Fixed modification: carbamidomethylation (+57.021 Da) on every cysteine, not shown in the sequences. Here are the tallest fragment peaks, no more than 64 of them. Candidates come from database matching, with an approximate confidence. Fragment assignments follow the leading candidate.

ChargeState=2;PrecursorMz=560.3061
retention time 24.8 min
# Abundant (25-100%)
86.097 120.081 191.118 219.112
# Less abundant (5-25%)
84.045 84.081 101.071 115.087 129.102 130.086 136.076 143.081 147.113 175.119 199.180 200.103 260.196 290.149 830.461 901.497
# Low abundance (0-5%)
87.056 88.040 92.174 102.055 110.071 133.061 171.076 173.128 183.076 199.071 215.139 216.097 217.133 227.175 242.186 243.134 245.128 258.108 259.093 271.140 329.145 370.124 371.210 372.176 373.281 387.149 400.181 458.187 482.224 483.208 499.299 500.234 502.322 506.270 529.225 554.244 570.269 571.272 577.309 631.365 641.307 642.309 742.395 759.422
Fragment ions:
| m/z | ion |
|---|---|
| 147.113 | y1 |
| 260.196 | y2 |
| 373.281 | y3 |
| 502.322 | y4 |
| 631.365 | y5 |
| 759.422 | y6 |
| 830.461 | y7 |
| 901.497 | y8 |
| 219.112 | b2 |
| 290.149 | b3 |
| 129.102 | y1-H2O |
| 130.086 | y1-NH3 |
| 242.186 | y2-H2O |
| 742.395 | y6-NH3 |
| 371.210 | y6-H2O++ |
| 191.118 | a2 |
| 115.087 | AA-CO internal |
| 143.081 | AA internal |
| 199.180 | II-CO internal |
| 200.103 | AQ internal |
| 215.139 | EI-CO internal |
| 227.175 | II internal |
| 243.134 | EI internal |
| 258.108 | QE internal |
| 259.093 | EE internal |
| 271.140 | AAQ internal |
| 329.145 | AQE internal |
| 372.176 | EEI internal |
| 387.149 | QEE internal |
| 400.181 | AAQE internal |
| 458.187 | AQEE internal |
| 500.234 | QEEI internal |
| 84.045 | imm(E-H2O) |
| 84.081 | imm(K-NH3) |
| 86.097 | imm(L/I) |
| 101.071 | imm(Q) |
| 102.055 | imm(E) |
| 120.081 | imm(F) |
Peptide matches:
1. AFAAQEEIIK (confidence 0.99)
PTMs: none
Molecular formula: C51H82N12O16
Calculated monoisotopic mass: 1118.5972 Da
Precursor error: +0.4 ppm
Intensity explained: 89%
Protein: Isoleucine--tRNA ligase (ileS, B6EMY6)
Location: 707-716

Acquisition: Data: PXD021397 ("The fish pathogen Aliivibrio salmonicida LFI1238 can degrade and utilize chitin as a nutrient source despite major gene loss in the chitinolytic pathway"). Organism: Aliivibrio salmonicida LFI1238. Sample conditions: strain: LFI1238; medium: minimal medium with 1% beta-chitin as sole carbon source; time: mid-exponential phase. Digestion enzyme: trypsin. Spectra were acquired by HCD fragmentation; the instrument was Q Exactive.